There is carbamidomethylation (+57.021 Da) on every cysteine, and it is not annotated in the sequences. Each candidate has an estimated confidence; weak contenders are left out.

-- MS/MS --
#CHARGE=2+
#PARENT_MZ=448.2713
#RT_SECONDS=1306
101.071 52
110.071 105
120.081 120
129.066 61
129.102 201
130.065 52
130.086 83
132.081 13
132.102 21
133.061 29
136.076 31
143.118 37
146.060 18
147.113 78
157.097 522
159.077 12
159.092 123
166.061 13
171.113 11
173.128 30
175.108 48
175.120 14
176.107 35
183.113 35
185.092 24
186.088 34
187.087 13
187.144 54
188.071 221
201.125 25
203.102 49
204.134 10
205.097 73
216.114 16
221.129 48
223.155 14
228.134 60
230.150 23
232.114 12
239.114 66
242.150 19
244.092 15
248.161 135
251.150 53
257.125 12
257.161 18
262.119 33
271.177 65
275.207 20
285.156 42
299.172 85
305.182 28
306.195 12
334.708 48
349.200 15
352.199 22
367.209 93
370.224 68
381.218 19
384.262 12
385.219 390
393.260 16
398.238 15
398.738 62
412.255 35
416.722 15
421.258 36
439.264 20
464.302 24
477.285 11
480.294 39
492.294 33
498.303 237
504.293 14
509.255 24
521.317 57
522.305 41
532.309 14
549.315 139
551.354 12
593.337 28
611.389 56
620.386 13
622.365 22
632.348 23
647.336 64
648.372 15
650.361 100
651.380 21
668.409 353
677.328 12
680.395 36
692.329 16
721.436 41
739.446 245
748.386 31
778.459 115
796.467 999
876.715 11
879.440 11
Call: VGAGIIHTK
Estimated confidence: almost certain, 99%
PTMs: none
Intensity explained: 68%
Bond coverage: 8 of 8
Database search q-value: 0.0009
From protein: AP-2 complex subunit alpha-2 (AP2A2, O94973)
Residues: 889-897
Organism: Homo sapiens
Termini: one end was not made by the enzyme
Residues whose order the peaks leave open: none
Peak identities: 796.467 (y8) | 157.097 (b2) | 385.219 (y3) | 668.409 (y6) | 739.446 (y7) | 498.303 (y4) | 129.102 (a2) | 248.161 (y2) | 778.459 (y8-18) | 110.071 (imm(H)) | 367.209 (y3-18) | 299.172 (internal-GAGI) | 130.086 (y1-17) | 147.113 (y1) | 370.224 (y7^2) | 239.114 (internal-HT) | 398.738 (y8^2) | 129.066 (internal-GA) | 228.134 (b3) | 611.389 (y5) | 251.150 (internal-IH) | 101.071 (internal-GA-28) | 334.708 (y6^2) | 285.156 (b4) | 721.436 (y7-18) | 480.294 (y4-18) | 143.118 (internal-GI-28) | 421.258 (internal-GIIH) | 186.088 (internal-GAG) | 230.150 (y2-18) | 352.199 (internal-IHT) | 651.380 (y6-17) | 439.264 (precursor-18^2) | 242.150 (internal-AGI) | 257.161 (a4) | 398.238 (b5) | 223.155 (internal-IH-28) | 306.195 (y5^2) | 171.113 (internal-GI)

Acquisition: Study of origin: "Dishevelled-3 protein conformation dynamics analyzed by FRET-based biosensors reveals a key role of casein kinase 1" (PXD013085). The material is from Homo sapiens. Conditions of this sample: strain: HEK293; material: immunoprecipitated FLAG-DVL3 gel band from cells; genotype: FLAG-DVL3 overexpression; extract: in-gel trypsin/chymotrypsin digest, unenriched; method: nanoLC-MS/MS DDA HCD, 65 min gradient. Cleaved with trypsin. Fragmentation was carried out by HCD.